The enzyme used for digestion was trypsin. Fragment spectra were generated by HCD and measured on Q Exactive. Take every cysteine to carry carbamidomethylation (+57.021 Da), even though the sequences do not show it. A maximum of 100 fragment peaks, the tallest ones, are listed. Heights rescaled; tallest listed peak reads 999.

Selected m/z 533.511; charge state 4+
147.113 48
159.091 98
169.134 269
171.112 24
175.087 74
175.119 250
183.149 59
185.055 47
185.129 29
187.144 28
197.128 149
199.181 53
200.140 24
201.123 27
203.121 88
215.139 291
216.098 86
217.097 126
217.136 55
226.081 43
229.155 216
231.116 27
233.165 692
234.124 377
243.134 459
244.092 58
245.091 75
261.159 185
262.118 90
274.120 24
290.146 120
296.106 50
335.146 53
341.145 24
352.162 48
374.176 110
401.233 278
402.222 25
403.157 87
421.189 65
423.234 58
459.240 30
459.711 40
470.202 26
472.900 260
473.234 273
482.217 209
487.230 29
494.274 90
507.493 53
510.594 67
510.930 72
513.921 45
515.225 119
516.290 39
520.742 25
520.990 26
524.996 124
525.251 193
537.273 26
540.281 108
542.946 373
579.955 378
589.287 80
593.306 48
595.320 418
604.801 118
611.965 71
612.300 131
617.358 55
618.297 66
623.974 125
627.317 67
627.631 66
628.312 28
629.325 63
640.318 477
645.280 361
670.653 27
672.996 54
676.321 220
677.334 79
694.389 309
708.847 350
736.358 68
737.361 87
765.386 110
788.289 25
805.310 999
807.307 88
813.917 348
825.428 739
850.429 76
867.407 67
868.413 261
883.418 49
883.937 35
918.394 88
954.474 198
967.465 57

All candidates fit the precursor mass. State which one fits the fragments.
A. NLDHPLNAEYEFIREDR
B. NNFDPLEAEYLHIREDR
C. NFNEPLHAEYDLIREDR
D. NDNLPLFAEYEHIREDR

C (NFNEPLHAEYDLIREDR). The b and y ions that match come to 3 for A, 4 for B, 15 for C and 5 for D.

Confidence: very strong, 99%
Ions assigned: 640.318 = y10++; 234.124 = a2; 542.946 = y13+++; 708.847 = y11++; 813.917 = y13++; 401.233 = y6++; 473.234 = y11+++ iso1; 472.900 = y11+++; 175.119 = y1; 623.974 = y15+++; 290.146 = y2; 604.801 = y9++; 765.386 = y12++; 540.281 = y8++; 262.118 = b2; 245.091 = b2-NH3; 510.930 = y12+++ iso1; 510.594 = y12+++; 672.996 = y16+++; 341.145 = int NEP
Likely also present: IEMVTAFTR (2+), giving 243.134 = b2; 374.176 = b3; 423.234 = y3; 494.274 = y4; 595.320 = y5; 694.389 = y6; 825.428 = y7; 954.474 = y8